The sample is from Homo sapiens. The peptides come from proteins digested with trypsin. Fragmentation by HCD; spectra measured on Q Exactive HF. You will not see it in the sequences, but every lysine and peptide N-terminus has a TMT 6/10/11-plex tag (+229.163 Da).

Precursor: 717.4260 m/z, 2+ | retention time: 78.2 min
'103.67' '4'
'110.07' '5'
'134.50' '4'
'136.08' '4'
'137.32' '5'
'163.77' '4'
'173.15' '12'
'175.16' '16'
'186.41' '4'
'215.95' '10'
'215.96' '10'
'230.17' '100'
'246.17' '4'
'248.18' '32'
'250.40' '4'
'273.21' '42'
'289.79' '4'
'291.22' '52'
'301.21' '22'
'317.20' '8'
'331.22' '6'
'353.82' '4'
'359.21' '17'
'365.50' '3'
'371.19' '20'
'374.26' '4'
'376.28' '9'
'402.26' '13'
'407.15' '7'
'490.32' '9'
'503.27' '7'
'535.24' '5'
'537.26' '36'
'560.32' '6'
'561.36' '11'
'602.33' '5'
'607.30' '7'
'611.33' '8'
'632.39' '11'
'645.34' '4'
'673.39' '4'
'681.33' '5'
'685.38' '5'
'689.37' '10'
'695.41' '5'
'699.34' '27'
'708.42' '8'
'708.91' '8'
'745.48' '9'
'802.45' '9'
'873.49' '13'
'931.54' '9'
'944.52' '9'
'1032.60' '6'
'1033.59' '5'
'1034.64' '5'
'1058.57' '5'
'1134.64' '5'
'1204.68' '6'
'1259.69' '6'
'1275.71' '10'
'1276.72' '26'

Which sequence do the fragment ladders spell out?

The neutral mass of the precursor (m/z 717.4260, 2+) is 1432.837 Da.

y series, read from the C-terminus, starting from water plus a proton (19.018):
y1 376.28: +357.26 = K(+229.16)
y2 490.32: +114.04 = N
y3 561.36: +71.04 = A
y4 632.39: +71.03 = A
y5 745.48: +113.09 = L/I
y ion 931.54: +186.06 = a gap (could be W, or A + D, or E + G, in either order)
y ion 1032.60: +101.06 = T
From the final y ion to the whole peptide (MH+): 401.24 = a gap (could be A + T, after taking off the terminal +229.16, in either order)

b ladder, starting at 1.007 for a proton, read from the N-terminus:
b1 301.21: +300.20 = A with the terminal +229.16
b2 402.26: +101.05 = T
b4 560.32: +158.06 = a gap (could be A + S, or G + T, in either order)
b5 689.37: +129.05 = E
b6 802.45: +113.08 = L/I
b7 873.49: +71.04 = A
b8 944.52: +71.03 = A
b9 1058.57: +114.05 = N
Gap between the last b ion and the whole peptide (MH+, less water): 357.26 = K(+229.16)

Joining the ladders at b 560.32 and y 931.54: 57.01 = G

The sequence assigned to this spectrum is ATTGELAANK, and its computed mass is 1432.829 Da. Note that the steps do not separate L from I.

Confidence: 0.99
Fragment assignments:
y1 376.28
y2 490.32
y3 561.36
y4 632.39
y5 745.48
y7 931.54
y8 1032.60
b1 301.21
b2 402.26
b4 560.32
b5 689.37
b6 802.45
b7 873.49
b8 944.52
b9 1058.57
a1 273.21
a2 374.26
prec-H2O^2 708.42
prec-NH3^2 708.91
intact tag 230.17